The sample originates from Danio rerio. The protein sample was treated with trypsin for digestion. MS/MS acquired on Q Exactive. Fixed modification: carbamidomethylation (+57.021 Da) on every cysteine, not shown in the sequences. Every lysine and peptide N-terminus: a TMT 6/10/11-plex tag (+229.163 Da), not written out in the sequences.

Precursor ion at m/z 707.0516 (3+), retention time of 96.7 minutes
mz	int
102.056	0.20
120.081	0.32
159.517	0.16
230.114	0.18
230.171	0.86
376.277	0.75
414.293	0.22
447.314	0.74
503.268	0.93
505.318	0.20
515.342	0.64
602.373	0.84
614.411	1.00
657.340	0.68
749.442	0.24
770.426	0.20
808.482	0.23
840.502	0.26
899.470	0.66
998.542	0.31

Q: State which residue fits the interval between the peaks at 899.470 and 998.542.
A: The observed gap, 99.072, agrees with the residue mass of valine (V), 99.068.

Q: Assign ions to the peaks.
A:
376.277: y(1) +K
505.318: y(2) +E
602.373: y(3) +P
749.442: y(4) +F
503.268: b(3) +SAD
657.340: b(5) +PG
770.426: b(6) +L
899.470: b(7) +E
998.542: b(8) +V
102.056: Imm-E
120.081: Imm-F
230.171: cleaved tag

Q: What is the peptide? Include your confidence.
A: {"SADPGLEVMQLFPEK": "99%"}

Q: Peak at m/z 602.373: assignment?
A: Peak at m/z 602.373, assigned y(3): the last 3 residues (PEK), charge 1+.

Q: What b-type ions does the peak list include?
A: b3, b5, b6, b7 and b8.